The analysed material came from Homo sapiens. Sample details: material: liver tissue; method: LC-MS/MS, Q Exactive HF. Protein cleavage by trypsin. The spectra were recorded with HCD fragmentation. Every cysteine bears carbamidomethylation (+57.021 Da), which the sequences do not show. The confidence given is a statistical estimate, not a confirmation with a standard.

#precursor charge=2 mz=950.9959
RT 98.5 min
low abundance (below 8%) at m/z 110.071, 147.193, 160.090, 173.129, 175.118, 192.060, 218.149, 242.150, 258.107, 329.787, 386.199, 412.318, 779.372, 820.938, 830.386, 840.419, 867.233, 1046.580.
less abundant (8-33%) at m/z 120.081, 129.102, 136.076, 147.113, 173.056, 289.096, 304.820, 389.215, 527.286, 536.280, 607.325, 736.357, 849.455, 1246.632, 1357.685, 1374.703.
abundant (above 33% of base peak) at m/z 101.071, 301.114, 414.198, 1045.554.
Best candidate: [Carbamyl]-EQLLQSNPVLEAFGNAK, probability 0.99
PTMs: carbamylation on the N-terminus
Theoretical neutral mass: 1899.9690 Da
Precursor mass error: +4.3 ppm
Matched intensity: 77%
Neutral mass: 1899.977 Da
Order taken from the database: S6-N7, P8-V9, G14-N15
Annotation: 147.113: y1 | 218.149: y2 | 389.215: y4 | 536.280: y5 | 607.325: y6 | 736.357: y7 | 849.455: y8 | 1045.554: y10 | 1246.632: y12 | 1374.703: y13 | 173.056: b1 | 301.114: b2 | 414.198: b3 | 527.286: b4 | 129.102: y1-H2O | 1357.685: y13-NH3 | 386.199: a3 | 242.150: internal QL | 101.071: imm(Q) | 120.081: imm(F)